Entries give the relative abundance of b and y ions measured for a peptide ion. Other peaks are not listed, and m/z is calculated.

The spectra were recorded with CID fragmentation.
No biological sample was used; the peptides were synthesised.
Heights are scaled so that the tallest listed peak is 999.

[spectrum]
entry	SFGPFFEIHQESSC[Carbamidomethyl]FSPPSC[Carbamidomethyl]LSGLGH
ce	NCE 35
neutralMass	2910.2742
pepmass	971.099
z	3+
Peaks
> picco 292.129 int. 6 <b3+>
> picco 292.164 int. 6 <y6++>
> picco 326.182 int. 6 <y3+>
> picco 372.179 int. 1 <y7++>
> picco 383.204 int. 24 <y4+>
> picco 389.182 int. 1 <b4+>
> picco 464.221 int. 23 <y9++>
> picco 470.236 int. 40 <y5+>
> picco 512.748 int. 558 <y10++>
> picco 531.756 int. 9 <b9++>
> picco 536.250 int. 10 <b5+>
> picco 556.264 int. 77 <y11++>
> picco 583.320 int. 37 <y6+>
> picco 629.798 int. 12 <y12++>
> picco 660.306 int. 15 <b11++>
> picco 683.319 int. 25 <b6+>
> picco 703.822 int. 11 <b12++>
> picco 709.813 int. 39 <y13++>
> picco 743.350 int. 42 <y7+>
> picco 747.338 int. 20 <b13++>
> picco 753.329 int. 47 <y14++>
> picco 796.845 int. 26 <y15++>
> picco 812.361 int. 39 <b7+>
> picco 830.383 int. 59 <y8+>
> picco 900.888 int. 99 <b15++>
> picco 925.396 int. 79 <y17++>
> picco 925.445 int. 79 <b8+>
> picco 927.435 int. 246 <y9+>
> picco 992.930 int. 19 <b17++>
> picco 993.925 int. 59 <y18++>
> picco 1024.488 int. 999 <y10+>
> picco 1062.504 int. 31 <b9+>
> picco 1084.973 int. 17 <b19++>
> picco 1111.520 int. 335 <y11+>
> picco 1114.989 int. 43 <y20++>
> picco 1164.988 int. 18 <b20++>
> picco 1190.563 int. 23 <b10+>
> picco 1258.589 int. 71 <y12+>
> picco 1262.057 int. 21 <y22++>
> picco 1265.046 int. 16 <b22++>
> picco 1293.557 int. 17 <b23++>
> picco 1319.605 int. 41 <b11+>
> picco 1339.094 int. 29 <y24++>
> picco 1406.638 int. 31 <b12+>
> picco 1412.628 int. 4 <y25++>
> picco 1418.619 int. 18 <y13+>
> picco 1493.670 int. 27 <b13+>
> picco 1505.651 int. 7 <y14+>
> picco 1592.683 int. 11 <y15+>
> picco 1653.700 int. 22 <b14+>
> picco 1721.726 int. 1 <y16+>
> picco 1800.769 int. 15 <b15+>
> picco 1887.801 int. 63 <b16+>

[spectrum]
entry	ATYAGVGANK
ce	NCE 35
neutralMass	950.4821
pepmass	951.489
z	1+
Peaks
> picco 332.193 int. 65 <y3+>
> picco 336.155 int. 26 <b3+>
> picco 389.214 int. 627 <y4+>
> picco 407.193 int. 17 <b4+>
> picco 464.214 int. 70 <b5+>
> picco 488.283 int. 239 <y5+>
> picco 545.304 int. 999 <y6+>
> picco 563.282 int. 122 <b6+>
> picco 616.341 int. 476 <y7+>
> picco 620.304 int. 50 <b7+>
> picco 691.341 int. 130 <b8+>
> picco 779.405 int. 433 <y8+>
> picco 805.384 int. 103 <b9+>
> picco 880.452 int. 52 <y9+>

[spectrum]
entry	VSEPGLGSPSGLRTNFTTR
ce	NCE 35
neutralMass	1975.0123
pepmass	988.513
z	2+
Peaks
> picco 276.167 int. 1 <y2+>
> picco 316.150 int. 2 <b3+>
> picco 377.214 int. 6 <y3+>
> picco 413.203 int. 2 <b4+>
> picco 470.225 int. 3 <b5+>
> picco 524.283 int. 9 <y4+>
> picco 533.294 int. 9 <y9++>
> picco 583.309 int. 5 <b6+>
> picco 619.330 int. 1 <b13++>
> picco 625.336 int. 35 <y11++>
> picco 638.326 int. 17 <y5+>
> picco 640.330 int. 4 <b7+>
> picco 668.852 int. 14 <y12++>
> picco 669.854 int. 5 <b14++>
> picco 697.363 int. 17 <y13++>
> picco 726.876 int. 6 <b15++>
> picco 727.362 int. 9 <b8+>
> picco 739.373 int. 40 <y6+>
> picco 753.905 int. 15 <y14++>
> picco 782.416 int. 18 <y15++>
> picco 800.410 int. 78 <b16++>
> picco 824.415 int. 9 <b9+>
> picco 830.942 int. 999 <y16++>
> picco 850.934 int. 30 <b17++>
> picco 895.463 int. 30 <y17++>
> picco 895.474 int. 30 <y7+>
> picco 901.458 int. 7 <b18++>
> picco 911.447 int. 7 <b10+>
> picco 938.979 int. 19 <y18++>
> picco 968.468 int. 8 <b11+>
> picco 1008.559 int. 4 <y8+>
> picco 1065.580 int. 7 <y9+>
> picco 1081.552 int. 4 <b12+>
> picco 1152.612 int. 4 <y10+>
> picco 1237.654 int. 28 <b13+>
> picco 1249.665 int. 11 <y11+>
> picco 1336.697 int. 4 <y12+>
> picco 1338.701 int. 7 <b14+>
> picco 1393.718 int. 5 <y13+>
> picco 1452.744 int. 12 <b15+>
> picco 1506.802 int. 2 <y14+>
> picco 1563.824 int. 2 <y15+>
> picco 1599.812 int. 14 <b16+>
> picco 1660.877 int. 1 <y16+>
> picco 1700.860 int. 39 <b17+>
> picco 1789.919 int. 1 <y17+>
> picco 1801.908 int. 32 <b18+>

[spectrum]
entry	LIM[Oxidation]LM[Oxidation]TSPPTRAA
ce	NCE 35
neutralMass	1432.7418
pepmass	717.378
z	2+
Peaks
> picco 227.175 int. 5 <b2+>
> picco 317.193 int. 35 <y3+>
> picco 374.211 int. 78 <b3+>
> picco 418.241 int. 12 <y4+>
> picco 474.234 int. 4 <y9++>
> picco 487.295 int. 40 <b4+>
> picco 515.294 int. 81 <y5+>
> picco 604.294 int. 119 <y11++>
> picco 612.346 int. 999 <y6+>
> picco 634.330 int. 116 <b5+>
> picco 637.336 int. 302 <b11++>
> picco 660.836 int. 25 <y12++>
> picco 672.854 int. 362 <b12++>
> picco 699.378 int. 353 <y7+>
> picco 735.378 int. 56 <b6+>
> picco 800.426 int. 196 <y8+>
> picco 822.410 int. 343 <b7+>
> picco 919.463 int. 20 <b8+>
> picco 947.461 int. 103 <y9+>
> picco 1016.516 int. 7 <b9+>
> picco 1060.546 int. 112 <y10+>
> picco 1117.563 int. 39 <b10+>
> picco 1207.581 int. 42 <y11+>
> picco 1273.664 int. 3 <b11+>
> picco 1320.665 int. 1 <y12+>

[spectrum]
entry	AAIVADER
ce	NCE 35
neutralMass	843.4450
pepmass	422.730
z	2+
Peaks
> picco 143.081 int. 64 <b2+>
> picco 175.119 int. 80 <y1+>
> picco 256.166 int. 438 <b3+>
> picco 295.151 int. 7 <y5++>
> picco 304.162 int. 174 <y2+>
> picco 351.693 int. 885 <y6++>
> picco 355.234 int. 551 <b4+>
> picco 387.211 int. 32 <y7++>
> picco 419.188 int. 12 <y3+>
> picco 490.226 int. 997 <y4+>
> picco 541.298 int. 21 <b6+>
> picco 589.294 int. 999 <y5+>
> picco 670.341 int. 20 <b7+>
> picco 702.378 int. 283 <y6+>
> picco 773.415 int. 7 <y7+>

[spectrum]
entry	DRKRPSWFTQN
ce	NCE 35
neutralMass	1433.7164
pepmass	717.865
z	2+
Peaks
> picco 261.119 int. 8 <y2+>
> picco 272.135 int. 19 <b2+>
> picco 327.196 int. 7 <b5++>
> picco 362.167 int. 9 <y3+>
> picco 400.230 int. 21 <b3+>
> picco 463.751 int. 17 <b7++>
> picco 509.235 int. 21 <y4+>
> picco 518.254 int. 18 <y8++>
> picco 537.286 int. 24 <b8++>
> picco 556.331 int. 86 <b4+>
> picco 582.301 int. 19 <y9++>
> picco 587.809 int. 50 <b9++>
> picco 651.839 int. 653 <b10++>
> picco 660.352 int. 999 <y10++>
> picco 695.315 int. 56 <y5+>
> picco 740.416 int. 9 <b6+>
> picco 782.347 int. 9 <y6+>
> picco 879.400 int. 71 <y7+>
> picco 926.495 int. 20 <b7+>
> picco 1035.501 int. 25 <y8+>
> picco 1073.564 int. 7 <b8+>
> picco 1163.596 int. 39 <y9+>
> picco 1174.612 int. 5 <b9+>
> picco 1302.670 int. 2 <b10+>
> picco 1319.697 int. 1 <y10+>

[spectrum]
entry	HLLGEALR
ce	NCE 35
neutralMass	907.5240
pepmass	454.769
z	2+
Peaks
> picco 175.119 int. 14 <y1+>
> picco 211.132 int. 1 <b4++>
> picco 244.645 int. 1 <y4++>
> picco 251.150 int. 500 <b2+>
> picco 273.156 int. 1 <y5++>
> picco 288.203 int. 4 <y2+>
> picco 311.171 int. 1 <b6++>
> picco 329.698 int. 1 <y6++>
> picco 359.240 int. 55 <y3+>
> picco 364.234 int. 67 <b3+>
> picco 386.240 int. 3 <y7++>
> picco 421.256 int. 7 <b4+>
> picco 488.283 int. 13 <y4+>
> picco 545.304 int. 263 <y5+>
> picco 550.298 int. 29 <b5+>
> picco 621.336 int. 11 <b6+>
> picco 658.388 int. 999 <y6+>
> picco 734.420 int. 23 <b7+>
> picco 771.472 int. 190 <y7+>

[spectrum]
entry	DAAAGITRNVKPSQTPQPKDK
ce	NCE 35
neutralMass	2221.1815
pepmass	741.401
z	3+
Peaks
> picco 244.147 int. 18 <y4++>
> picco 258.108 int. 101 <b3+>
> picco 262.140 int. 55 <y2+>
> picco 308.177 int. 6 <y5++>
> picco 329.146 int. 42 <b4+>
> picco 378.704 int. 19 <b8++>
> picco 386.167 int. 58 <b5+>
> picco 390.235 int. 12 <y3+>
> picco 407.227 int. 1 <y7++>
> picco 435.725 int. 18 <b9++>
> picco 471.256 int. 43 <y8++>
> picco 485.259 int. 38 <b10++>
> picco 487.287 int. 279 <y4+>
> picco 499.251 int. 65 <b6+>
> picco 514.772 int. 14 <y9++>
> picco 549.307 int. 20 <b11++>
> picco 563.299 int. 389 <y10++>
> picco 597.833 int. 75 <b12++>
> picco 600.299 int. 70 <b7+>
> picco 615.346 int. 14 <y5+>
> picco 627.346 int. 111 <y11++>
> picco 641.349 int. 65 <b13++>
> picco 705.378 int. 62 <b14++>
> picco 712.399 int. 438 <y6+>
> picco 733.902 int. 16 <y13++>
> picco 755.902 int. 34 <b15++>
> picco 756.400 int. 71 <b8+>
> picco 804.429 int. 9 <b16++>
> picco 811.952 int. 41 <y14++>
> picco 813.446 int. 175 <y7+>
> picco 862.476 int. 185 <y15++>
> picco 868.458 int. 381 <b17++>
> picco 870.443 int. 122 <b9+>
> picco 916.984 int. 20 <b18++>
> picco 919.018 int. 107 <y16++>
> picco 941.505 int. 129 <y8+>
> picco 947.529 int. 554 <y17++>
> picco 969.511 int. 716 <b10+>
> picco 981.032 int. 222 <b19++>
> picco 983.047 int. 227 <y18++>
> picco 1018.566 int. 168 <y19++>
> picco 1028.537 int. 81 <y9+>
> picco 1038.545 int. 401 <b20++>
> picco 1054.085 int. 4 <y20++>
> picco 1097.606 int. 620 <b11+>
> picco 1125.590 int. 999 <y10+>
> picco 1194.659 int. 4 <b12+>
> picco 1253.685 int. 43 <y11+>
> picco 1281.691 int. 5 <b13+>
> picco 1352.753 int. 4 <y12+>
> picco 1409.750 int. 6 <b14+>
> picco 1466.796 int. 2 <y13+>
> picco 1510.797 int. 11 <b15+>
> picco 1735.909 int. 1 <b17+>

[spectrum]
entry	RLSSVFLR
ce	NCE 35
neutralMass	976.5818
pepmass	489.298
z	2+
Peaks
> picco 175.119 int. 592 <y1+>
> picco 270.192 int. 16 <b2+>
> picco 272.166 int. 11 <b5++>
> picco 288.203 int. 48 <y2+>
> picco 311.190 int. 5 <y5++>
> picco 345.700 int. 31 <b6++>
> picco 354.706 int. 52 <y6++>
> picco 357.224 int. 31 <b3+>
> picco 402.242 int. 16 <b7++>
> picco 411.248 int. 16 <y7++>
> picco 435.271 int. 94 <y3+>
> picco 444.257 int. 56 <b4+>
> picco 534.340 int. 43 <y4+>
> picco 543.325 int. 440 <b5+>
> picco 621.372 int. 105 <y5+>
> picco 690.393 int. 854 <b6+>
> picco 708.404 int. 491 <y6+>
> picco 803.477 int. 999 <b7+>
> picco 821.488 int. 621 <y7+>